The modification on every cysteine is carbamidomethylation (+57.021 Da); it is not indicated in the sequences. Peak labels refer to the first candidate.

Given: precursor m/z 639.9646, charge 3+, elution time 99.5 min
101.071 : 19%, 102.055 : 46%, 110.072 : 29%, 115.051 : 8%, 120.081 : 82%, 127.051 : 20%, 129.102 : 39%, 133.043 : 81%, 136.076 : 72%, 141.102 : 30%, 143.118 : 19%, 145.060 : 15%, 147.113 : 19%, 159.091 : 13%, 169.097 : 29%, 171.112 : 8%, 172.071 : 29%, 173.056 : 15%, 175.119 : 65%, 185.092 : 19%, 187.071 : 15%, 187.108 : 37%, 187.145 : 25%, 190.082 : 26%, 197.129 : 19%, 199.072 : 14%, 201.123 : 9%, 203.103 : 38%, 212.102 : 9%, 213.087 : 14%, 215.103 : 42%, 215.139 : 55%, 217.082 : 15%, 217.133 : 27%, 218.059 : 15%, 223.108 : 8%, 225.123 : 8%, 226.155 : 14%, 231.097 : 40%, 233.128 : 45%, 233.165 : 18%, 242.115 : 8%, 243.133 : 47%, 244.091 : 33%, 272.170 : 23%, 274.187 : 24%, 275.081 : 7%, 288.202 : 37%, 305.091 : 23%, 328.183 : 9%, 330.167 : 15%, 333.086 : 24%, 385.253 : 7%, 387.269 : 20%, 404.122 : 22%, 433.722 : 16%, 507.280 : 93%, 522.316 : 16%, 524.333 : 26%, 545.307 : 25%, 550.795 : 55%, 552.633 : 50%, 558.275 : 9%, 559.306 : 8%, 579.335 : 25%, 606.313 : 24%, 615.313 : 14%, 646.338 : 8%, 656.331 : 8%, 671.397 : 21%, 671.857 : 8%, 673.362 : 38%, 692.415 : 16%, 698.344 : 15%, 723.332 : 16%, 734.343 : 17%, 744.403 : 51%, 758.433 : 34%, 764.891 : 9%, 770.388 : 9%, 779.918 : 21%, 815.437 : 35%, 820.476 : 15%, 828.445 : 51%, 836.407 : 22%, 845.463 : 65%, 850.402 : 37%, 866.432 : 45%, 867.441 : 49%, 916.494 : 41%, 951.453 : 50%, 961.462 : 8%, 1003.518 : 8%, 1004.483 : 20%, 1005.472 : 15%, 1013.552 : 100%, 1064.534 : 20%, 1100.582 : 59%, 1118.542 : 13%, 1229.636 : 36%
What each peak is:
175.119	y1 +R
288.202	y2 +L
387.269	y3 +V
524.333	y4 +H
671.397	y5 +F
758.433	y6 +S
845.463	y7 +S
916.494	y8 +A
1013.552	y9 +P
507.280	y9^2
1100.582	y10 +S
550.795	y10^2
1229.636	y11 +E
615.313	y11^2
671.857	y12^2 +I
764.891	y14^2 +GE
173.056	b2 +N[Deamidated]G
333.086	b3 +C
828.445	y7-NH3
606.313	y11-H2O^2
145.060	a2
305.091	a3
244.091	int. GGE
275.081	int. GCG
330.167	int. IES
404.122	int. CGGE
102.055	immonium E
110.072	immonium H
120.081	immonium F
133.043	immonium C(cam)
Proposed sequence: N[Deamidated]GCGGEIESPASSFHVLR (very likely)
Theoretical neutral mass: 1916.8687 Da | Error: +1.7 ppm | Share of listed intensity explained: 42% | Bonds covered: 15 of 17 | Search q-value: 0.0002 | Protein's organism: Homo sapiens | Stretches of unproven order: N1-G2, G5-E6

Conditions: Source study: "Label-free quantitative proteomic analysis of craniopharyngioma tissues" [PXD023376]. The sample was prepared from Homo sapiens. Recorded for this sample: material: tumor tissue; clinical group: papillary craniopharyngioma. The sample was digested using trypsin. Acquisition details: instrument Q Exactive Plus, fragmentation HCD.